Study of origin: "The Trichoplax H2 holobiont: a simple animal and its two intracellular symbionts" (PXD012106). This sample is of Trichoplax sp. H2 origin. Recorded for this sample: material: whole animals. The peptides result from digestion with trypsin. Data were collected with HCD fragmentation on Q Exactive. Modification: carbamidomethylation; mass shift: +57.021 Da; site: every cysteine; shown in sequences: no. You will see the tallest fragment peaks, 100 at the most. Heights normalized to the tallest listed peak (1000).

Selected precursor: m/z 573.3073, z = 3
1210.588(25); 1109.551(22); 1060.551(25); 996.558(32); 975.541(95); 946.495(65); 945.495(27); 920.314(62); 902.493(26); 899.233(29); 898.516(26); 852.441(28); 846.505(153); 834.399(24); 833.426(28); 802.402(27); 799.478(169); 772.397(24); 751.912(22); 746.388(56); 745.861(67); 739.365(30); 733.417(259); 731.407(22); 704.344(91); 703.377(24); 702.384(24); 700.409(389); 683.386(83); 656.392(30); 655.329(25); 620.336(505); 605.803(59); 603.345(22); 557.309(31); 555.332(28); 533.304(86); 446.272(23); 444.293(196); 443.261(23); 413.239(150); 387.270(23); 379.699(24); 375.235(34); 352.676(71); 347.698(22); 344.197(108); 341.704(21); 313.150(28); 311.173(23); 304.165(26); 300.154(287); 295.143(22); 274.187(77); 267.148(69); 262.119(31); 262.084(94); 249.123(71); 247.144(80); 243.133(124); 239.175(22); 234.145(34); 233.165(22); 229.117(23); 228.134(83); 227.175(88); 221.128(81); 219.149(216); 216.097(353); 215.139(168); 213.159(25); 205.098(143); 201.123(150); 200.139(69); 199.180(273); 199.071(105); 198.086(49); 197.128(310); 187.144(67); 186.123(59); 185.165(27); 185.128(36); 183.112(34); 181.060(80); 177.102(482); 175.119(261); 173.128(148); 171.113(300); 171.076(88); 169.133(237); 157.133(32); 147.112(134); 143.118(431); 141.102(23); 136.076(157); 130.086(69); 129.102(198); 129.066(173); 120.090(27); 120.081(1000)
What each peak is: 175.119 y1 +R, 274.187 y2 +V, 387.270 y3 +L, 444.293 y4 +G, 700.409 y6 +QQ, 799.478 y7 +V, 1060.551 y9 +NM[+15.9949], 703.377 y12^2 +VFV, 751.912 y13^2 +P, 216.097 b2 +TN, 313.150 b3 +P, 772.397 b7, 555.332 y5-NH3, 683.386 y6-NH3, 996.558 y9-CH4SO, 198.086 b2-H2O, 199.071 b2-NH3, 295.143 b3-H2O, 311.173 int(NPV), 344.197 int(PVF), 443.261 int(PVFV), 557.309 int(PVFVN), 704.344 int(PVFVNM[+15.9949]), 120.081 Imm-F
Candidate: TNPVFVNM[+15.9949]VQQGLVR
Certainty: 99%
Mods: oxidation on M8
Molecular formula: C75H124N22O22S
Calculated monoisotopic mass: 1716.8981 Da
Error: +1.1 ppm
Bond coverage: 10 of 14
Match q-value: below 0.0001
Protein: Peptidase A1 domain-containing protein (TRIADDRAFT_36922, B3RK44)
Location: 187-201
Further peaks fit a co-eluting peptide: GIELISSAISR/2 at m/z 573.33, with 171.113 b2, 300.154 b3, 375.235 y3, 413.239 b4, 446.272 y4, 533.304 y5, 620.336 y6, 733.417 y7, 846.505 y8, 975.541 y9